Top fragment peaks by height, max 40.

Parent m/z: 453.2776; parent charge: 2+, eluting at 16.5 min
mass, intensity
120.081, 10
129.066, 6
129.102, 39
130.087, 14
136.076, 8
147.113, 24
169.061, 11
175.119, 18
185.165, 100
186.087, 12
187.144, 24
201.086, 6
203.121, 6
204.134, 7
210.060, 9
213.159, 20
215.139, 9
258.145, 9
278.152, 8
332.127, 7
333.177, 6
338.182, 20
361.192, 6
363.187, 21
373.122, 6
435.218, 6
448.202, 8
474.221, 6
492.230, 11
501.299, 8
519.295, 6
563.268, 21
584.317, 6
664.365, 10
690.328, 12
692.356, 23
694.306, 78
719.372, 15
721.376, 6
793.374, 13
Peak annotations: y1-H2O (129.102), y1 (147.113), y1-NH3 (130.087), y6 (664.365), y5 (501.299), Imm-Y (136.076), y2 (204.134)
Rank 1: KLYPTVGK (0.80)
Measured neutral mass: 904.541 Da

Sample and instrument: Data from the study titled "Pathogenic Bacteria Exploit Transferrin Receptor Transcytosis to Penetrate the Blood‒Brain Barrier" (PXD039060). The biological material was derived from Homo sapiens. Protease: trypsin. The instrument in this experiment was Q Exactive HF; ions were fragmented by HCD.